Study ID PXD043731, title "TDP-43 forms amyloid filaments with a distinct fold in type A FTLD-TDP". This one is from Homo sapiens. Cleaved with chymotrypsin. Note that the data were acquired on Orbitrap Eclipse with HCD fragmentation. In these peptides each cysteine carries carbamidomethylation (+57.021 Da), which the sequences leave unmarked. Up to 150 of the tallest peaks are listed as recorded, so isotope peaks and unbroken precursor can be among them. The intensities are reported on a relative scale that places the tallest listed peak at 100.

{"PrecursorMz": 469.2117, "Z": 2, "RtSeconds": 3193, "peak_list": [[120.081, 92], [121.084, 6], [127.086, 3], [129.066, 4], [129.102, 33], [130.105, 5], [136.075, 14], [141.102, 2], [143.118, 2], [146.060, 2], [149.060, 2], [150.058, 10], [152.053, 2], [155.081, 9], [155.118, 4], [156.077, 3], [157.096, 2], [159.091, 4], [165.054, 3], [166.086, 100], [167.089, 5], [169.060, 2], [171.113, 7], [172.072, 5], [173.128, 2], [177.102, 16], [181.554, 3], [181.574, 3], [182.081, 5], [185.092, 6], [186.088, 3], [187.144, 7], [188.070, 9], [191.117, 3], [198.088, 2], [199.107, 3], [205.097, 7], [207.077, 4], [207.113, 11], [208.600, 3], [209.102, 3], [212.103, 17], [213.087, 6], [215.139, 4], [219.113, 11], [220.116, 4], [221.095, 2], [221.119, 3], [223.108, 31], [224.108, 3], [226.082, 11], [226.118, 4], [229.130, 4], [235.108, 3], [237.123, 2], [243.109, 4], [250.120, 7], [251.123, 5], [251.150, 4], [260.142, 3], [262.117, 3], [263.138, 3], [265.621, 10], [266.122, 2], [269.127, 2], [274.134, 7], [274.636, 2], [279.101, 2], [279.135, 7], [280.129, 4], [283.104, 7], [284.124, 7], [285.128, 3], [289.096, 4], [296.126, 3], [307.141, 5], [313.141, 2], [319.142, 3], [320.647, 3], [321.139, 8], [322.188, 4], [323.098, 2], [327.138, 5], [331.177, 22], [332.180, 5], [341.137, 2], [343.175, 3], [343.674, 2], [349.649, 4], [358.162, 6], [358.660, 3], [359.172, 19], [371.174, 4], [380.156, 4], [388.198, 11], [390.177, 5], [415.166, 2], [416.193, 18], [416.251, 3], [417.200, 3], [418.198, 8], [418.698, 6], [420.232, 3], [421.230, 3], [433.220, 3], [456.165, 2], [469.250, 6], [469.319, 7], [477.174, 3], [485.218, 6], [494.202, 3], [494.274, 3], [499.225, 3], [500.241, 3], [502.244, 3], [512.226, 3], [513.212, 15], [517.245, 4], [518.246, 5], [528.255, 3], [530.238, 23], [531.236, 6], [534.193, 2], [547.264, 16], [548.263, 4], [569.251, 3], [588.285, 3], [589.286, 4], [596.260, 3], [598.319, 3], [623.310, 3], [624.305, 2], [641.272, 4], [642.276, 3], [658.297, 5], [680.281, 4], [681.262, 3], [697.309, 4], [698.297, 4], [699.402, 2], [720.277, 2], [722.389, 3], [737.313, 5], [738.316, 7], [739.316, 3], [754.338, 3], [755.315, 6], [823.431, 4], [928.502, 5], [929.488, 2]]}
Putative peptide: PGGFGNQGGF
Estimated confidence: very high
Other candidates: none in contention
Modifications: none | Monoisotopic mass: 936.4090 Da | Source protein: TAR DNA-binding protein 43 (TARDBP, Q13148) | Observed mass: 936.409 Da | Order not fixed by the main ion series: P1-G2
What each peak is:
166.086	y1+
223.108	y2+
280.129	y3+
155.081	b2+
212.103	b3+
359.172	b4+
416.193	b5+
530.238	b6+
658.297	b7+
205.097	y2-H2O+
262.117	y3-H2O+
390.177	y4-H2O+
512.226	b6-H2O+
513.212	b6-NH3+
641.272	b7-NH3+
697.309	b8-H2O+
698.297	b8-NH3+
755.315	b9-NH3+
127.086	a2+
331.177	a4+
388.198	a5+
502.244	a6+
172.072	int GN
186.088	int QG
243.109	int NQ
319.142	int FGN
120.081	immonium F
121.084	immonium F isotope
167.089	y1+ isotope
332.180	a4+ isotope
417.200	b5+ isotope
642.276	b7-NH3+ isotope